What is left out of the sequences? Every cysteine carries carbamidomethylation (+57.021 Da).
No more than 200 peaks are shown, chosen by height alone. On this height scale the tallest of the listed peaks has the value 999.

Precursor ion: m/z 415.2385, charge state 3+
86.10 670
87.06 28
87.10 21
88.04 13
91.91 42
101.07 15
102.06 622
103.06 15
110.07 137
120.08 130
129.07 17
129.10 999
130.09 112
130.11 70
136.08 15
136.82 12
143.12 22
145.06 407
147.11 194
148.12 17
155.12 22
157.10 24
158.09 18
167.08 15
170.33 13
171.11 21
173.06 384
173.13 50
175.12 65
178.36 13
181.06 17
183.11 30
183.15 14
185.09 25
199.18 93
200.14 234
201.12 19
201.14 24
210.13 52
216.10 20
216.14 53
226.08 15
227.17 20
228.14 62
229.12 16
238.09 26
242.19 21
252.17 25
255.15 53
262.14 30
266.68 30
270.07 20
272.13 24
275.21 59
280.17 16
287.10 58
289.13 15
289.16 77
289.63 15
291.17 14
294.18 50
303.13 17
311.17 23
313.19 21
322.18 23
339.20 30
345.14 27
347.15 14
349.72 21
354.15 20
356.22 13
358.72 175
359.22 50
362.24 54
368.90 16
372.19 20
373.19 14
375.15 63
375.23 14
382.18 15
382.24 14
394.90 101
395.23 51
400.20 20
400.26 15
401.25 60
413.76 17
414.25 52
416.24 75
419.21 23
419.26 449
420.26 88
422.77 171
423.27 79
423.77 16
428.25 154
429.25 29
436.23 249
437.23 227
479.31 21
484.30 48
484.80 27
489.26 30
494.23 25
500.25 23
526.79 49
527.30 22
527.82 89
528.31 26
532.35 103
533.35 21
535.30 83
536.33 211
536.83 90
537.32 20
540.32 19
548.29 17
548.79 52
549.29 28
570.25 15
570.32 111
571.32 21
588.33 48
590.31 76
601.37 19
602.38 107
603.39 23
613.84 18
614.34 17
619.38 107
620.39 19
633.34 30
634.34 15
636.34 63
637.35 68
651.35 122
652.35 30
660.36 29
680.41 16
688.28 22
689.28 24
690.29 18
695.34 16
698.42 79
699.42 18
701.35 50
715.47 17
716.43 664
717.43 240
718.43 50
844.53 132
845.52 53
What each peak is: 86.10: Imm-L/I; 87.06: Imm-N; 87.10: Imm-L/I isotope; 102.06: Imm-E; 103.06: Imm-E isotope; 129.10: y1-H2O; 130.09: y1-NH3; 130.11: y1-H2O isotope; 143.12: int. LG-CO; 145.06: a1; 147.11: y1; 148.12: y1 isotope; 157.10: int. PS-CO; 167.08: int. PS-H2O; 171.11: int. LG; 173.06: b1; 173.13: int. SL-CO; 183.11: int. SL-H2O; 185.09: int. PS; 200.14: int. NI-CO; 201.12: int. SL; 201.14: int. NI-CO isotope; 210.13: y4++; 216.14: int. SK; 228.14: int. NI; 242.19: int. IK; 266.68: y5++; 270.07: b2-NH3; 275.21: y2; 287.10: b2; 313.19: int. KPS; 349.72: y7-H2O++; 358.72: y7++; 359.22: y7++ isotope; 362.24: y3; 372.19: a3; 401.25: y4-H2O; 419.26: y4; 420.26: y4 isotope; 422.77: y8++; 423.27: y8++ isotope; 423.77: y8++ 2nd isotope; 479.31: y9++; 527.82: y10-NH3++; 528.31: y10-NH3++ isotope; 532.35: y5; 533.35: y5 isotope; 536.33: y10++; 536.83: y10++ isotope; 570.32: int. PSLGSK; 571.32: int. PSLGSK isotope; 601.37: y6-H2O; 619.38: y6; 620.39: y6 isotope; 695.34: b6-NH3; 698.42: y7-H2O; 699.42: y7-H2O isotope; 716.43: y7; 717.43: y7 isotope; 718.43: y7 2nd isotope; 844.53: y8
Candidate: [Carbamyl]-ENIKPSLGSKK
Certainty: very high
Modifications: carbamylation on the N-terminus
Formula: C53H94N16O18
Bonds covered: 10 of 10
Source protein: AT-rich interactive domain-containing protein 4B (ARID4B, Q4LE39)
Residues: 463-473
Taxon: Homo sapiens
Measured neutral mass: 1242.694 Da
Order not shown by the fragments: none

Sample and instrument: Sampled organism(s): Homo sapiens. Conditions of this sample: strain: U2OS; treatment: hydroxyurea; time: 24 h; extract: His10-SUMO-2 conjugate purification (denaturing). The protease used was trypsin. Which fragmentation method? HCD.